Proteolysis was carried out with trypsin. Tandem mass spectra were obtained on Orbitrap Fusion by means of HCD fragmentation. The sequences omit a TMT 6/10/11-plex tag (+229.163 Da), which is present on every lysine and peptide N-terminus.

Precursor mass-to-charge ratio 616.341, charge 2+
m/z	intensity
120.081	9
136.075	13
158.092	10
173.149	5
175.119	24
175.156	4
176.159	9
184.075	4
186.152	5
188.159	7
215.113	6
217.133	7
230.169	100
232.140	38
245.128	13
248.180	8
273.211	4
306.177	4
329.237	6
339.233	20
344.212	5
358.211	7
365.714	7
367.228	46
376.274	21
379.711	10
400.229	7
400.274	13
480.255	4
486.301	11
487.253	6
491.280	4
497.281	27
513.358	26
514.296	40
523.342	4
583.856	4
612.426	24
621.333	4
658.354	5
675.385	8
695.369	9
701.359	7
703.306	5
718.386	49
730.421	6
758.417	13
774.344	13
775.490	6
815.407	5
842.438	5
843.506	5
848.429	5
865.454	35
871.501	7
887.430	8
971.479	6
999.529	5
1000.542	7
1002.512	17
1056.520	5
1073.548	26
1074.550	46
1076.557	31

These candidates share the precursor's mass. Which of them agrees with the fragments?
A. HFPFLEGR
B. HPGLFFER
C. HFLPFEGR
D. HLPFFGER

A, which is HFPFLEGR.

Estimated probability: 0.99
Peak assignments: 230.169: intact tag, 718.386: y6+, 367.228: b1+, 514.296: b2+, 232.140: y2+, 865.454: y7+, 175.119: y1+, 339.233: a1+, 758.417: b4+, 486.301: a2+, 158.092: y1-NH3+, 379.711: b4++, 120.081: imm F, 358.211: internal PFL, 1000.542: b6+, 701.359: y6-NH3+, 871.501: b5+, 215.113: y2-NH3+, 487.253: internal PFLE, 730.421: a4+, 848.429: y7-NH3+, 843.506: a5+, 621.333: y5+